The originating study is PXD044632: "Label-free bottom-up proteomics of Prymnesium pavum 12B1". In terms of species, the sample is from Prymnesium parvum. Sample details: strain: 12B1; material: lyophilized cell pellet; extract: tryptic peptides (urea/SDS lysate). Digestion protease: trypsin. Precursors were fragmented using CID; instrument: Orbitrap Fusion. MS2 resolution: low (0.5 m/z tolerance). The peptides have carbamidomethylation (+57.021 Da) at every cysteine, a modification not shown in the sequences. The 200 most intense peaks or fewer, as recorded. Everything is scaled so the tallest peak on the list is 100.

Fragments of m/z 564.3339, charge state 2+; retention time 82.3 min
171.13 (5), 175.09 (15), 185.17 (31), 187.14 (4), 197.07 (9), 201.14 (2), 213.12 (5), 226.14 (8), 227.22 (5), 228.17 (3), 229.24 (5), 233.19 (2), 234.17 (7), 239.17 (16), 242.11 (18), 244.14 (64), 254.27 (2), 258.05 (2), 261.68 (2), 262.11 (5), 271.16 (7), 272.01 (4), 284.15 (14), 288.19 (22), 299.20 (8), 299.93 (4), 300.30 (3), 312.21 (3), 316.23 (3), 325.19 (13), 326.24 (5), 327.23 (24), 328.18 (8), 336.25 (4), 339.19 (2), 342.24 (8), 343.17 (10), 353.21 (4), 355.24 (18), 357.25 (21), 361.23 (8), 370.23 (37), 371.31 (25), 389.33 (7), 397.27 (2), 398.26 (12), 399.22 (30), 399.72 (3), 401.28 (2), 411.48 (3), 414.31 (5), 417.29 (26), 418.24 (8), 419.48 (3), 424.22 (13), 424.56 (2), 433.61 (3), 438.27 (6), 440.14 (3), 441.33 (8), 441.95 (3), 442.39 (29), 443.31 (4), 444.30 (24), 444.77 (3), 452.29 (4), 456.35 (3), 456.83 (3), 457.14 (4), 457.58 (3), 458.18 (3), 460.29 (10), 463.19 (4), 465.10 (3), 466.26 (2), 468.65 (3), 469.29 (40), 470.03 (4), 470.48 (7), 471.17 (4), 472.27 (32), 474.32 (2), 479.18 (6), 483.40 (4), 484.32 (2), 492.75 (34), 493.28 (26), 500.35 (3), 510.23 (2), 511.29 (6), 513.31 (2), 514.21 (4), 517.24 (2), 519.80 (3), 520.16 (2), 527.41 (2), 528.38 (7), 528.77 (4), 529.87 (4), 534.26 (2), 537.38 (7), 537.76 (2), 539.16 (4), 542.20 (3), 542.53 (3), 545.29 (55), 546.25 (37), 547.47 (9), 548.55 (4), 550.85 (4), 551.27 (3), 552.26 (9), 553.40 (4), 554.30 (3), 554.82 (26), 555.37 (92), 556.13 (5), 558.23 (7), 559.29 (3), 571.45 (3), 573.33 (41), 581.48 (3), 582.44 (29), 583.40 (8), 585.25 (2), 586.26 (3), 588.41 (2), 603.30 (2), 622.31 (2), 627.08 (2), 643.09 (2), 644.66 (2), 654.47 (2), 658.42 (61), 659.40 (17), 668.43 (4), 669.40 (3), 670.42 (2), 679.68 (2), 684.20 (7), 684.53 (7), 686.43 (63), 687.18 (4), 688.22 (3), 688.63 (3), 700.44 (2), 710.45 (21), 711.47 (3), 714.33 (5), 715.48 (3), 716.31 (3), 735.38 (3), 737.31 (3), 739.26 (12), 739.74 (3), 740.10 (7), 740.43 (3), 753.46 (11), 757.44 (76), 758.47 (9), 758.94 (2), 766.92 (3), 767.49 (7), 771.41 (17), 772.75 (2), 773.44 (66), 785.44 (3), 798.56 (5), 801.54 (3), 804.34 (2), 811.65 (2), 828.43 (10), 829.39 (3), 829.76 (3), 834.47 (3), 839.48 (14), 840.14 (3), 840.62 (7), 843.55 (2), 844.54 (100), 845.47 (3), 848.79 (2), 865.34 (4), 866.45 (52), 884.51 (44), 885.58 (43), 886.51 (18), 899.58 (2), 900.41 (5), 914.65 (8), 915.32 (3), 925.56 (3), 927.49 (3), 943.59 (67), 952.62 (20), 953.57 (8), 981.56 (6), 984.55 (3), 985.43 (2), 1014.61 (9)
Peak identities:
* 244.14 = y2 +PK
* 357.25 = y3 +L
* 444.30 = y4 +S
* 573.33 = y5 +E
* 686.43 = y6 +L
* 757.44 = y7 +A
* 844.54 = y8 +S
* 943.59 = y9 +V
* 472.27 = y9^2
* 1014.61 = y10 +A
* 185.17 = b2 +LA
* 284.15 = b3 +V
* 442.39 = b5 +SA
* 771.41 = b8 +LES
* 884.51 = b9 +L
* 981.56 = b10 +P
* 668.43 = y6-H2O
* 925.56 = y9-H2O
* 353.21 = b4-H2O
* 424.22 = b5-H2O
* 537.38 = b6-H2O
* 753.46 = b8-H2O
* 343.17 = a4
* 443.31 = b5+i
* 758.47 = y7+i
* 845.47 = y8+i
Possible identities:
1. LAVSALESLPK (99%)
Calculated mass: 1126.6598 Da; Error: -5.8 ppm; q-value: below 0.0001; Taxon: Prymnesium parvum; Residues the ladder does not order: none